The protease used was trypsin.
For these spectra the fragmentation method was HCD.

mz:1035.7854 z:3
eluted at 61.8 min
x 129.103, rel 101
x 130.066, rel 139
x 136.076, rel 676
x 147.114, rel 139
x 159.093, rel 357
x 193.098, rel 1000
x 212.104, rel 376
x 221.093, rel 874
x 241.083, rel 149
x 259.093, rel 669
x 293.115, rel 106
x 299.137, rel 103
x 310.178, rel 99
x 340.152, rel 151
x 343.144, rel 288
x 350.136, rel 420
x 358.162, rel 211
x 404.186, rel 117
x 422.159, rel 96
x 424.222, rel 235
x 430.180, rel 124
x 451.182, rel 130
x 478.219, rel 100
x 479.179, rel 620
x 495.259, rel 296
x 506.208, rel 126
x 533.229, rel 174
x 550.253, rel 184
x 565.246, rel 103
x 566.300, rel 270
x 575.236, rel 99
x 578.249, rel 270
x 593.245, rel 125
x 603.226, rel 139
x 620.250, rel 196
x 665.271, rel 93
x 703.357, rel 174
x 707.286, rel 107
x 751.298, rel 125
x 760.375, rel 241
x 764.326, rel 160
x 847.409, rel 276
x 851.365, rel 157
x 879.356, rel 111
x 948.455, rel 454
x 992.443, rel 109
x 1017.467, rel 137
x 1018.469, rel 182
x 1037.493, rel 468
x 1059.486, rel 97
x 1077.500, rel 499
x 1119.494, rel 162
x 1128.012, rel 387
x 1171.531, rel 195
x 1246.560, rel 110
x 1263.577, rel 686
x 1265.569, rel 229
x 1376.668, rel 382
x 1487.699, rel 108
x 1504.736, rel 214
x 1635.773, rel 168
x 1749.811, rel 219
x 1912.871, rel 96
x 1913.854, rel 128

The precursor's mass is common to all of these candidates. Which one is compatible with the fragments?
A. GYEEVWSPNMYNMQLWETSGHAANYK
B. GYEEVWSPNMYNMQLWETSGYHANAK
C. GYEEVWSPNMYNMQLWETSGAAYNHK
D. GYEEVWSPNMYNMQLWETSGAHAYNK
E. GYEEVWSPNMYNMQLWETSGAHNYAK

It is A, GYEEVWSPNMYNMQLWETSGHAANYK. Per candidate, the matched b and y ions number 24 for A, 20 for B, 20 for C, 22 for D and 21 for E.

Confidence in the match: 0.99
Fragment matches: a2 193.098, b2 221.093, y11 1263.577, imm Y 136.076, int. EE 259.093, b4 479.179, y10 1077.500, y9 948.455, b3 350.136, y19(2+) 1128.012, y12 1376.668, int. PN 212.104, imm W 159.093, y4 495.259, int. PNM 343.144, y8 847.409, y5 566.300, b5 578.249, y7 760.375, y3 424.222, y15 1749.811, y13 1504.736, int. EEV 358.162, int. PNMYN 620.250, y20(2+) 1171.531, a5 550.253, y6 703.357, y14 1635.773, y19-17(2+) 1119.494, b6 764.326, b7 851.365, int. EEV-18 340.152, int. EE-18 241.083, y1 147.114, a4 451.182, int. PNMY 506.208, int. PNMYNM 751.298, int. SPNM 430.180, y11-17 1246.560, y13-17 1487.699, int. YE 293.115, int. SPN 299.137, y1-18 129.103, y2 310.178, y10-18 1059.486, y16 1912.871, int. YEE 422.159